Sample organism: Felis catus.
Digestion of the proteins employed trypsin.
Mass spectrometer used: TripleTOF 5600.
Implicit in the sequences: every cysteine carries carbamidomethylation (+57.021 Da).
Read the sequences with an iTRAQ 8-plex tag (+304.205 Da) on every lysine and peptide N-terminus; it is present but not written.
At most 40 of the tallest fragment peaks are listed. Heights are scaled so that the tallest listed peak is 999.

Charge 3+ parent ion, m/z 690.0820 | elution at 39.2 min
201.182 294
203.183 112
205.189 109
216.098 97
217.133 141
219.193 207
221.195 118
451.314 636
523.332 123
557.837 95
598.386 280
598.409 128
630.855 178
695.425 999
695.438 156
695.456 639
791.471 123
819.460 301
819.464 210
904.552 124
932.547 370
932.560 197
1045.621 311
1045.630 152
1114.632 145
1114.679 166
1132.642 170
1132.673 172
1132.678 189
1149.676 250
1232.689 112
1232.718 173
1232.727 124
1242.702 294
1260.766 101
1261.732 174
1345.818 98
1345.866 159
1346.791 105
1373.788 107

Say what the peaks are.
m/z 451.31: y1 +K
m/z 598.39: y2 +F
m/z 695.44: y3 +P
m/z 819.46: b4
m/z 932.55: b5 +L
m/z 1045.63: b6 +L
m/z 1132.67: b7 +S
m/z 630.86: b8^2+ +Q
m/z 1373.79: b9 +L
m/z 1114.63: b7-18
m/z 557.84: b7-18^2+
m/z 1242.70: b8-18
m/z 791.47: a4
m/z 904.55: a5

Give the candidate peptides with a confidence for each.
RTQELLSQLPFK (99%)

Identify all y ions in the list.
y1, y2 and y3.

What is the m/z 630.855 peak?
m/z: 630.855 | Ion: b8^2+ | Description: the first 8 residues (RTQELLSQ), charge 2+